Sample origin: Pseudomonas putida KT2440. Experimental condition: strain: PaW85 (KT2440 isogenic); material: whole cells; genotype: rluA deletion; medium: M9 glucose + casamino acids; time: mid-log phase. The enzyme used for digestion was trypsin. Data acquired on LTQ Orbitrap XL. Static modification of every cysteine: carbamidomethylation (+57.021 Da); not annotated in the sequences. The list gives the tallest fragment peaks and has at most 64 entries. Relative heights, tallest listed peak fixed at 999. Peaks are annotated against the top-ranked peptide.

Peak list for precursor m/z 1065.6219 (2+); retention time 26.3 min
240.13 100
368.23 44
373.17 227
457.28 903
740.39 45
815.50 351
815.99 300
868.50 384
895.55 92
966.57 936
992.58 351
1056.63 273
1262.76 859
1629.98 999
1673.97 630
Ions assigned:
457.28  y5
1262.76  y14
1629.98  y18
815.50  y18(2+)
373.17  b4
740.39  b8
868.50  b9
1673.97  b18
992.58  b22(2+)
1056.63  p-H2O(2+)
240.13  int PAA
368.23  int KPAA
Candidate: TAAEKPAAKPAAAKPAAKPAAAK
Estimated probability: 70%
Not ruled out: TAAEKPAAKPAAKPAAAKPAAAK (prob. 20%)
More than one sequence is compatible with the scan.
Measured neutral mass: 2129.229 Da